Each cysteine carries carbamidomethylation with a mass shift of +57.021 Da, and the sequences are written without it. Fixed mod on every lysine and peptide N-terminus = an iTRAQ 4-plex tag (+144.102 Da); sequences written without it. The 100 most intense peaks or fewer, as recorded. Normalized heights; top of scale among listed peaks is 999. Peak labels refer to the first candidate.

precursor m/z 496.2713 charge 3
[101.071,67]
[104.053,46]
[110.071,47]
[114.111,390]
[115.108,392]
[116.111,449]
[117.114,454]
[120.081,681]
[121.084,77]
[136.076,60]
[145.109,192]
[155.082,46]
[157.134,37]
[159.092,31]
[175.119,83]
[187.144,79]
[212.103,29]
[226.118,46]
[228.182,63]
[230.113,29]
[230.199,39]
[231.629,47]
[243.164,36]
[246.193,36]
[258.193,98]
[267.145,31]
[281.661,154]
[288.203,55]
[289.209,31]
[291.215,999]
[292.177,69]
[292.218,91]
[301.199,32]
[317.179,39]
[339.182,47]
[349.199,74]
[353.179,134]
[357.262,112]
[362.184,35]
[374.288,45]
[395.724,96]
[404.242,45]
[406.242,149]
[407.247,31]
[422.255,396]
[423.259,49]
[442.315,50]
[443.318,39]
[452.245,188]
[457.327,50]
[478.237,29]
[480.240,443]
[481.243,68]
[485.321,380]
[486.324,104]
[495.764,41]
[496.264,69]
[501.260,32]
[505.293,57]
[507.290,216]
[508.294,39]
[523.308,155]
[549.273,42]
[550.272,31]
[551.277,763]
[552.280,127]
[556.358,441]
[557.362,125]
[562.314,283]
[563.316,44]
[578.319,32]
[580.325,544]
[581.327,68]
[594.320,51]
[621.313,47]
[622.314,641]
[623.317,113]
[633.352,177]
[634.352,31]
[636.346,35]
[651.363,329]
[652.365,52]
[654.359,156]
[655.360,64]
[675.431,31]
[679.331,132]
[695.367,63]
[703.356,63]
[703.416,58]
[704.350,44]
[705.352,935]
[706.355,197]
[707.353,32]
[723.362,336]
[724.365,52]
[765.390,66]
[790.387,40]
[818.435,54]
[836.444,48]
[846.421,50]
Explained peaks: 104.053 is Imm-M; 114.111 is reporter; 115.108 is reporter; 116.111 is reporter; 117.114 is reporter; 120.081 is Imm-F; 121.084 is Imm-F 13C; 145.109 is whole tag; 212.103 is int AGT-H2O; 230.113 is int AGT; 281.661 is y4-H2O²⁺; 291.215 is y1; 292.177 is b1; 292.218 is y1 13C; 317.179 is y5-H2O²⁺; 349.199 is b2; 404.242 is y2-H2O; 422.255 is y2; 423.259 is y2 13C; 452.245 is a3; 480.240 is b3; 481.243 is b3 13C; 505.293 is y3-H2O; 523.308 is y3; 551.277 is b4; 552.280 is b4 13C; 562.314 is y4-H2O; 563.316 is y4-H2O 13C; 580.325 is y4; 581.327 is y4 13C; 594.320 is a5; 622.314 is b5; 623.317 is b5 13C; 633.352 is y5-H2O; 634.352 is y5-H2O 13C; 651.363 is y5; 652.365 is y5 13C; 695.367 is a6; 705.352 is b6-H2O; 706.355 is b6-H2O 13C; 707.353 is b6-H2O 13C2; 723.362 is b6; 724.365 is b6 13C; 818.435 is b7-H2O; 836.444 is b7
Sequences that fit:
#1 FGMAATLAGTMK, probability 99%
PTMs: only the fixed ones; Share of listed intensity explained: 72%; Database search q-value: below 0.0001; From protein: Very long-chain specific acyl-CoA dehydrogenase, mitochondrial (Acadvl, P50544); Location: 343-354; Taxon: Mus musculus

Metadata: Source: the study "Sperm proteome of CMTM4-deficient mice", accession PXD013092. The sample under study is from Mus musculus. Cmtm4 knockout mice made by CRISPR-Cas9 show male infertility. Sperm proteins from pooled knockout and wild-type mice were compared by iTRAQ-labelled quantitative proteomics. Enzyme used for proteolysis: trypsin. Measured on Q Exactive.